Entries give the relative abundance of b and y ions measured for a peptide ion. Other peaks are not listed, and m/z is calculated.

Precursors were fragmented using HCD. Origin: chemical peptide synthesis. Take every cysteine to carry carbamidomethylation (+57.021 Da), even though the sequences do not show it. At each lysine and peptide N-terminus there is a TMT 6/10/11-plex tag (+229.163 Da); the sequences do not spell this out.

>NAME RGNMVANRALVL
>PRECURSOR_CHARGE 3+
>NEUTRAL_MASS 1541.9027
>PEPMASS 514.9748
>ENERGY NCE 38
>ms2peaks
132.102 / 50 "y1", 193.639 / 12 "b1 2+", 222.150 / 12 "b2 2+",
231.170 / 38 "y2", 279.172 / 38 "b3 2+", 344.692 / 42 "b4 2+",
394.226 / 50 "b5 2+", 429.745 / 38 "b6 2+", 486.766 / 38 "b7 2+",
564.817 / 27 "b8 2+", 571.393 / 8 "y5", 579.327 / 15 "y11 2+",
600.335 / 19 "b9 2+", 656.877 / 50 "b10 2+", 685.436 / 27 "y6",
688.376 / 12 "b4", 706.411 / 19 "b11 2+", 756.473 / 100 "y7",
855.541 / 35 "y8", 986.582 / 8 "y9", 1100.625 / 4 "y10",
1157.646 / 4 "y11"
END

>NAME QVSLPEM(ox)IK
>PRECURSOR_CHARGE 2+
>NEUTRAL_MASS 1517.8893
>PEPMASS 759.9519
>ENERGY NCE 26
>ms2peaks
358.229 / 51 "b1", 376.276 / 33 "y1", 431.749 / 3 "y5 2+",
457.297 / 51 "b2", 488.291 / 3 "y6 2+", 489.360 / 10 "y2",
544.329 / 42 "b3", 636.395 / 11 "y3", 657.413 / 100 "b4",
754.466 / 3 "b5", 765.438 / 3 "y4", 862.491 / 91 "y5",
883.509 / 13 "b6", 975.575 / 13 "y6", 1030.544 / 7 "b7",
1062.607 / 36 "y7", 1143.628 / 14 "b8", 1161.675 / 29 "y8"
END

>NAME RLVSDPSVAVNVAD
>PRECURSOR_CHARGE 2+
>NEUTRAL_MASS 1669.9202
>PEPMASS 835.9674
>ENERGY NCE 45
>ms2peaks
134.045 / 3 "y1", 205.082 / 5 "y2", 386.271 / 16 "b1",
492.787 / 59 "b7 2+", 499.355 / 2 "b2", 542.322 / 29 "b8 2+",
577.840 / 28 "b9 2+", 598.424 / 2 "b3", 685.456 / 5 "b4",
800.483 / 100 "b5", 984.568 / 21 "b7", 1083.636 / 5 "b8",
1154.673 / 9 "b9"
END